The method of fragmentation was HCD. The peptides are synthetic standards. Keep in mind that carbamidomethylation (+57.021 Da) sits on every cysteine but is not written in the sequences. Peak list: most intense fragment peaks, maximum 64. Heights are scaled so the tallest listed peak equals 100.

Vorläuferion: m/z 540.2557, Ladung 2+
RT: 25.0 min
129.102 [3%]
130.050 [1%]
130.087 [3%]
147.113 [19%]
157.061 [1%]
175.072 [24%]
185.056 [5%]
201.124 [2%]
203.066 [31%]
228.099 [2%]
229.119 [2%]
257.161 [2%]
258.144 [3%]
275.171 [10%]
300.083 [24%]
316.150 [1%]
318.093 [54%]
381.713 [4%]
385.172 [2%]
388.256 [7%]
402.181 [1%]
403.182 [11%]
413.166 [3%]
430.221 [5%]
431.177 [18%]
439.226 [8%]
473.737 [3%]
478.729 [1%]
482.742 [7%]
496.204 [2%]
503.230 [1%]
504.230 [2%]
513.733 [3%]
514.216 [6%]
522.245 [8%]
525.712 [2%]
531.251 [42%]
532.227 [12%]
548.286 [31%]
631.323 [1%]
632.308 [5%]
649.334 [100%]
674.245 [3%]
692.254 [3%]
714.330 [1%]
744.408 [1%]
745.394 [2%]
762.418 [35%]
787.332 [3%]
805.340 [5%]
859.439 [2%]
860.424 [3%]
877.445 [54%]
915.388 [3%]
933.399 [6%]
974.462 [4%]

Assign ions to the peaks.
mz,ion
129.102,y1-H2O
130.087,y1-NH3
147.113,y1
175.072,a2
185.056,b2-H2O
201.124,internal DL-CO
203.066,b2
229.119,internal DL
257.161,y2-H2O
258.144,y2-NH3
275.171,y2
300.083,b3-H2O
316.150,internal SDL
318.093,b3
381.713,y6++
388.256,y3
402.181,internal CLQ
403.182,a4
413.166,b4-H2O
430.221,y7-H2O++
431.177,b4
439.226,y7++
473.737,y8-H2O++
482.742,y8++
503.230,internal TCLQ
504.230,a5
514.216,b5-H2O
531.251,parent-H2O++
532.227,b5
548.286,y4
631.323,y5-H2O
632.308,y5-NH3
649.334,y5
674.245,b6-H2O
692.254,b6
744.408,y6-H2O
745.394,y6-NH3
762.418,y6
787.332,b7-H2O
805.340,b7
859.439,y7-H2O
860.424,y7-NH3
877.445,y7
915.388,b8-H2O
933.399,b8

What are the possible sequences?
DSDLTCLQK (confident)

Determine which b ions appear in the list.
b2, b3, b4, b5, b6, b7 and b8.

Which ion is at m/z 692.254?
The ion at m/z 692.254 is b6, corresponding to the first 6 residues (DSDLTC), charge 1+.

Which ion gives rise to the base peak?
It is y5 at m/z 649.334: the last 5 residues (TCLQK), charge 1+.

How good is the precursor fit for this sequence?
The calculated m/z equals 540.2555; accordingly, the error equals +0.3 ppm.